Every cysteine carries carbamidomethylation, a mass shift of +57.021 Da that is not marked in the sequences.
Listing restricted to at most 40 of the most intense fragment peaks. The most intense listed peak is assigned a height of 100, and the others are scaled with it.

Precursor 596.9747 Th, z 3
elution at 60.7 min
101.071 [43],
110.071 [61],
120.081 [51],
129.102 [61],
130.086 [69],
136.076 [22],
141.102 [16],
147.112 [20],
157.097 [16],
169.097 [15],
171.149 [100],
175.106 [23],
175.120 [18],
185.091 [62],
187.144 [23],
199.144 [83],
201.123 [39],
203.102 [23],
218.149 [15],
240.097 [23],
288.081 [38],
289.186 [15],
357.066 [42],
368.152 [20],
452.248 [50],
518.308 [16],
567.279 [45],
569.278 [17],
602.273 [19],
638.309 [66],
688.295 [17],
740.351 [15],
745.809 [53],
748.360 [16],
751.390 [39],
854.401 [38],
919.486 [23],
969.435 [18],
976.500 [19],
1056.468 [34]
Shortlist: {"VVATDAQQGPALAN(deam)YAAK": "firm"}
Calculated mass: 1787.9054 Da | Precursor mass error: -1.7 ppm | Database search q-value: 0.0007 | Precursor neutral mass: 1787.902 Da | Residues whose order the peaks leave open: A3-Q8, P10-A11
Peak annotations: y1 at 147.112, y2 at 218.149, y3 at 289.186, y4 at 452.248, y5 at 567.279, y6 at 638.309, y7 at 751.390, y9 at 919.486, y10 at 976.500, b2 at 199.144, y1-H2O at 129.102, y1-NH3 at 130.086, y2-NH3 at 201.123, a2 at 171.149, int(PA-CO) at 141.102, int(PA) at 169.097, Q immonium at 101.071, Y immonium at 136.076

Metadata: Digestion of the proteins employed trypsin. Spectra from Q Exactive HF, fragmentation method HCD.